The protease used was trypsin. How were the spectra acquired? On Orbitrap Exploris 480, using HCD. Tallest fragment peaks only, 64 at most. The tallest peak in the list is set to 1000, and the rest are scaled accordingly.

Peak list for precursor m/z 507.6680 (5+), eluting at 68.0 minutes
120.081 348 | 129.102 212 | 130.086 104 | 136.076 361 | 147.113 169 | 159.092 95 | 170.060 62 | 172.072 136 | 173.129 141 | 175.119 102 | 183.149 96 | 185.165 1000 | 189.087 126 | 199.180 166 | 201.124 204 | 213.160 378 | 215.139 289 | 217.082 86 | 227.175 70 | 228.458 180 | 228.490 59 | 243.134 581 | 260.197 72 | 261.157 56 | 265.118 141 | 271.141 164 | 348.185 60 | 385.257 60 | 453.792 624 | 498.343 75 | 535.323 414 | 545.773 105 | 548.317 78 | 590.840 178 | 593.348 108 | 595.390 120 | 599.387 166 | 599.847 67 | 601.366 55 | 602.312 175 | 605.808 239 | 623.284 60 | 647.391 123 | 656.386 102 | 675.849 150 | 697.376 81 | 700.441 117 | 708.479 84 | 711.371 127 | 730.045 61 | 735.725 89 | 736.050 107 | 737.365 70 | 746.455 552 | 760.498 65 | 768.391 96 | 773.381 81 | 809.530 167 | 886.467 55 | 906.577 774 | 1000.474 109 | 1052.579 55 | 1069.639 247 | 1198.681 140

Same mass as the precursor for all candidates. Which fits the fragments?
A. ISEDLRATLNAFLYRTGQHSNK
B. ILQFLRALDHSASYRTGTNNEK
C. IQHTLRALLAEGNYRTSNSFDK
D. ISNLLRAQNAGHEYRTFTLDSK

Select A (ISEDLRATLNAFLYRTGQHSNK).

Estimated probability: 0.99
Fragment annotation:
147.113: y1
261.157: y2
348.185: y3
545.773: y9++
602.312: y10++
675.849: y11++
711.371: y12++
768.391: y13++
697.376: y18+++
735.725: y19+++
201.124: b2
886.467: b8
129.102: y1-H2O
130.086: y1-NH3
173.129: a2
120.081: immonium F
136.076: immonium Y
Another precursor seems to contribute: VIIEYPTLHVVLK (3+), giving b2 213.160, y2 260.197, y5 595.390, y6 708.479, y7 809.530, y8 906.577, y9 1069.639, y10 1198.681